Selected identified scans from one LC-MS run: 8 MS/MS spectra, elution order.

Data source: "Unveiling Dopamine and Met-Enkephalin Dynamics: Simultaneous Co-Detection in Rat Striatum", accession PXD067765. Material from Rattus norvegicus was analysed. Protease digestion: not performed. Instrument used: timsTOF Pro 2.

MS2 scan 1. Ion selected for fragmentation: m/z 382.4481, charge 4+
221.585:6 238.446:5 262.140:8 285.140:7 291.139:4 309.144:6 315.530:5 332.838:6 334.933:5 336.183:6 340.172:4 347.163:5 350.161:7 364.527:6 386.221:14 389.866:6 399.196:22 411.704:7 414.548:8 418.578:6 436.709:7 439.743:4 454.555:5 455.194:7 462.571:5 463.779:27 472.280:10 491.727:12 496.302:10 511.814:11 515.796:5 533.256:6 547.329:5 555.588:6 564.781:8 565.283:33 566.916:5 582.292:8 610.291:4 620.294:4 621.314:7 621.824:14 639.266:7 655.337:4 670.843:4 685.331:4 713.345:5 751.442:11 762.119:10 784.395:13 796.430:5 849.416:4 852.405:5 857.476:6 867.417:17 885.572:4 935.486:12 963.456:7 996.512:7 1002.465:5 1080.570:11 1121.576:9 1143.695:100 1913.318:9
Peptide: GEVIKESKQEHKD
How sure: 0.99
Modifications: none; Explained intensity: 15%; Source protein: Glial fibrillary acidic protein (Gfap, P47819); Order not shown by the fragments: G1-E2, I4-E6, K8-E10, K12-D13
Peak assignments: y2 (262.14) | y3 (399.20) | y6 (784.40) | y7+++ (291.14) | y10++ (621.31) | y10+++ (414.55) | y11++ (670.84) | b10++ (564.78) | y5-NH3 (639.27) | y8-H2O++ (491.73)

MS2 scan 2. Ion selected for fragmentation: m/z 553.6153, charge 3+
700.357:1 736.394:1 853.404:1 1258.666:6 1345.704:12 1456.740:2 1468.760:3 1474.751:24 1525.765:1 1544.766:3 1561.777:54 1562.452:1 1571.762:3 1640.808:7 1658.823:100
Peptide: PSESPRAQATSRLSTA
How sure: 0.90
Modifications: none; Explained intensity: 93%; Source protein: Gephyrin (Gphn, Q03555); Order not shown by the fragments: P5-Q8, A9-S14, T15-A16
Peak assignments: y12 (1258.67) | y13 (1345.70) | y14 (1474.75) | y15 (1561.78) | b8 (853.40) | b14 (1468.76) | y14-H2O (1456.74) | y15-NH3 (1544.77) | p (1658.82)

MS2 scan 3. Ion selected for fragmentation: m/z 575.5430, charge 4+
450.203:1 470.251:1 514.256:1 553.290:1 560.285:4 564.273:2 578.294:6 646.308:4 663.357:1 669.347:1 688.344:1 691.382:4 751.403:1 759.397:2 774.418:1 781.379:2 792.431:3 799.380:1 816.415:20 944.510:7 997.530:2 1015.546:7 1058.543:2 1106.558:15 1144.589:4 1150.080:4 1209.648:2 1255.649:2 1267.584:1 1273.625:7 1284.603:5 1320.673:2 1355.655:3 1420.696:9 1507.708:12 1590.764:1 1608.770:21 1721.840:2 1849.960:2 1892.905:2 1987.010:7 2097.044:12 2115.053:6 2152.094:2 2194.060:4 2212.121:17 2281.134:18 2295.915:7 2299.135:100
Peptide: SPQHKITSFEEAKGLDRINE
How sure: 0.99
Modifications: none; Explained intensity: 86%; Source protein: Protein phosphatase 3 catalytic subunit alpha (Ppp3ca, P63329); Order not shown by the fragments: D16-N19
Peak assignments: y5 (646.31) | y6 (759.40) | y7 (816.42) | y8 (944.51) | y9 (1015.55) | y10 (1144.59) | y11 (1273.63) | y12 (1420.70) | y13 (1507.71) | y14 (1608.77) | y15 (1721.84) | y16 (1849.96) | y17 (1987.01) | y18 (2115.05) | y19 (2212.12) | y19++ (1106.56) | b4 (450.20) | b5 (578.29) | b6 (691.38) | b7 (792.43) | b11 (1284.60) | b12 (1355.66) | b14+++ (514.26) | b19 (2152.09) | y7-NH3 (799.38) | y9-H2O (997.53) | y10-NH3++ (564.27) | y14-H2O (1590.76) | y18-H2O (2097.04) | b5-H2O (560.29) | b7-H2O (774.42) | b11-NH3 (1267.58) | p++ (1150.08) | p (2299.14)

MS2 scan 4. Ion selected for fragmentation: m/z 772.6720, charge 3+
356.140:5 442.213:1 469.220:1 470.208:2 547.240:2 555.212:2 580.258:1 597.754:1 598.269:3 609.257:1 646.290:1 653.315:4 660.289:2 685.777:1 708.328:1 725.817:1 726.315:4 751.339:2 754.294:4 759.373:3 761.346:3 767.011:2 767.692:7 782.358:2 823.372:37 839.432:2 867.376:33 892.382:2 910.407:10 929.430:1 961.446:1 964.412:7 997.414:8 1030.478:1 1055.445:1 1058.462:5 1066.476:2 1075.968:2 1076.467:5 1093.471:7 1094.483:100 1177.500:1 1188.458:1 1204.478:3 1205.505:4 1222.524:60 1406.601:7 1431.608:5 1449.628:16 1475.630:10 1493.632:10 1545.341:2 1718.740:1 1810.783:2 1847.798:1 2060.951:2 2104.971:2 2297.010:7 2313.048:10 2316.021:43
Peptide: TSDHPSELPEEPSSPQERM(+15.99)F
How sure: 0.99
Modifications: oxidation on M19; Explained intensity: 87%; Source protein: Microtubule-associated protein 2 (Map2, P15146); Order not shown by the fragments: T1-E7, R18-M19
Peak assignments: y3 (469.22) | y4 (598.27) | y5 (726.32) | y6 (823.37) | y7 (910.41) | y8 (997.41) | y9 (1094.48) | y12 (1449.63) | b7 (754.29) | b8 (867.38) | b9 (964.41) | b10 (1093.47) | b10++ (547.24) | b11 (1222.52) | b12++ (660.29) | b13 (1406.60) | b14 (1493.63) | b16 (1718.74) | b17 (1847.80) | b19++ (1075.97) | y4-H2O (580.26) | y6-CH4SO (759.37) | y7-H2O (892.38) | y9-CH4SO (1030.48) | y9-H2O (1076.47) | y10-H2O (1205.51) | y12-H2O (1431.61) | y16-H2O++ (929.43) | y18-H2O++ (1055.45) | b11-H2O (1204.48) | b14-H2O (1475.63) | p-CH4SO+++ (751.34) | p-NH3+++ (767.01) | p (2316.02) | int PEE (356.14) | int PSELPE (653.32)

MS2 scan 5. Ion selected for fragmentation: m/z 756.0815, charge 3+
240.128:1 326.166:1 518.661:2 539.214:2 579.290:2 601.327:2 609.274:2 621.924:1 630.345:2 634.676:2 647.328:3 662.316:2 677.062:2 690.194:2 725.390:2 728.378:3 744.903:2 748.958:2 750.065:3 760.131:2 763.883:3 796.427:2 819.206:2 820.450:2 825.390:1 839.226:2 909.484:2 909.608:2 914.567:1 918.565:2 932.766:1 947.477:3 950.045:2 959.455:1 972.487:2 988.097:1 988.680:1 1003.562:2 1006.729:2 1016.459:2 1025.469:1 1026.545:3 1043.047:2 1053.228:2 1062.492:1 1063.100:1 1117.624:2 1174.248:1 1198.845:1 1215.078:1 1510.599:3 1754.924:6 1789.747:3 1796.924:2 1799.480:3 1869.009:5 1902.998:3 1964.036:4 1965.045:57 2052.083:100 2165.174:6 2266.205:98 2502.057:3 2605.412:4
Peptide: TISPLDLAKLNQVARQQSHF
How sure: 0.90
Modifications: none; Explained intensity: 74%; Source protein: Poly(rC) binding protein 1 (Pcbp1, A0A8I6AH91); Order not shown by the fragments: P4-L5, K9-Q12, V13-S18, H19-F20
Peak assignments: y8 (972.49) | y12++ (728.38) | y13++ (763.88) | y14++ (820.45) | y15 (1754.92) | y17 (1965.05) | y18 (2052.08) | y18++ (1026.55) | y19 (2165.17) | b18 (1964.04) | p-H2O+++ (750.07) | p (2266.21) | int PLD (326.17)

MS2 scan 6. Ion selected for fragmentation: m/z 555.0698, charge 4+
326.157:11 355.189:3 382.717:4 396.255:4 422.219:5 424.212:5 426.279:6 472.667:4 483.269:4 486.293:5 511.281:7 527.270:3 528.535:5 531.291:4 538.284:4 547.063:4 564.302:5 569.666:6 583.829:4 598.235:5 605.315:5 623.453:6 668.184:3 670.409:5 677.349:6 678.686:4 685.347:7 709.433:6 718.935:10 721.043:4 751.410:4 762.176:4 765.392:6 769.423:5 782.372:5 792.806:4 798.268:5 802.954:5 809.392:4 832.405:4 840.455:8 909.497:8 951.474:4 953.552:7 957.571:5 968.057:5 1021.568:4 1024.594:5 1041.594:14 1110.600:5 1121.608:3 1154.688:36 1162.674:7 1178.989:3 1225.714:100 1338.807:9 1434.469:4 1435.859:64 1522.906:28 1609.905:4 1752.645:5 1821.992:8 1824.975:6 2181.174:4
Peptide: GKPLDPSSPLALALAARERALA
How sure: 0.90
Modifications: none; Explained intensity: 61%; Order not shown by the fragments: G1-P3, A13-A22
Peak assignments: y10 (1041.59) | y11 (1154.69) | y12 (1225.71) | y13 (1338.81) | y14 (1435.86) | y15 (1522.91) | y16 (1609.91) | y17+++ (569.67) | y18 (1821.99) | y19++ (968.06) | b4 (396.26) | b5 (511.28) | b8 (782.37) | y7-NH3 (769.42) | y8-NH3 (840.46) | y9-NH3 (953.55) | y10-NH3 (1024.59) | y14-H2O++ (709.43) | b7-H2O (677.35) | b8-NH3 (765.39)

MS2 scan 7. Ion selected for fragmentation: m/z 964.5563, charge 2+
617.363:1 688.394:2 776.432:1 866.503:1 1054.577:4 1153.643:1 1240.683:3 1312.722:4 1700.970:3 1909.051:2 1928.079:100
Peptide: LDKFLASVSTVLTSKYR
How sure: 0.90
Modifications: none; Explained intensity: 92%; Order not shown by the fragments: L1-L5, S9-T10, V11-R17
Peak assignments: y7 (866.50) | y9 (1054.58) | y10 (1153.64) | y11 (1240.68) | b5 (617.36) | b6 (688.39) | p (1928.08)

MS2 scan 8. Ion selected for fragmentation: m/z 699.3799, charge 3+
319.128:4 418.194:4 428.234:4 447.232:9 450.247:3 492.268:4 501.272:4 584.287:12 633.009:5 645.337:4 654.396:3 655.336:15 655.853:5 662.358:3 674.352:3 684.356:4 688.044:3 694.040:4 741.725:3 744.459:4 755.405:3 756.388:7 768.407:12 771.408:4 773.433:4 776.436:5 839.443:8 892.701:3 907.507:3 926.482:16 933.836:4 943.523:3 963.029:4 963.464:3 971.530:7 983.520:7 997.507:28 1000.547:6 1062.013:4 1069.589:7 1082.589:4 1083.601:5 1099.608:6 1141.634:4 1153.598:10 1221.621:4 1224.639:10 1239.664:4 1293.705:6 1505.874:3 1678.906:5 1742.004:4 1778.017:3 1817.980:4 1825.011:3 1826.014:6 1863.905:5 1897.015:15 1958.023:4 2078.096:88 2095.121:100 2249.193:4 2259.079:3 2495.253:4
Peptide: QAAFQKVVAGVASALAHKYH
How sure: 0.99
Modifications: none; Explained intensity: 43%; Order not shown by the fragments: Q1-A2, Q5-K6, Y19-H20
Peak assignments: y2 (319.13) | y3 (447.23) | y4 (584.29) | y5 (655.34) | y6 (768.41) | y7 (839.44) | y8 (926.48) | y9 (997.51) | y11 (1153.60) | y12 (1224.64) | y13++ (662.36) | y16 (1678.91) | y17 (1826.01) | y18 (1897.02) | y18+++ (633.01) | b4 (418.19) | b6 (674.35) | b7 (773.43) | b9 (943.52) | b10 (1000.55) | b11 (1099.61) | b18 (1778.02) | b7-H2O (755.41) | b7-NH3 (756.39) | b8-NH3++ (428.23) | b10-NH3 (983.52) | b10-NH3++ (492.27) | b11-NH3 (1082.59) | b13-H2O (1239.66) | b14-H2O++ (655.85) | b11-NH3 isotope (1083.60)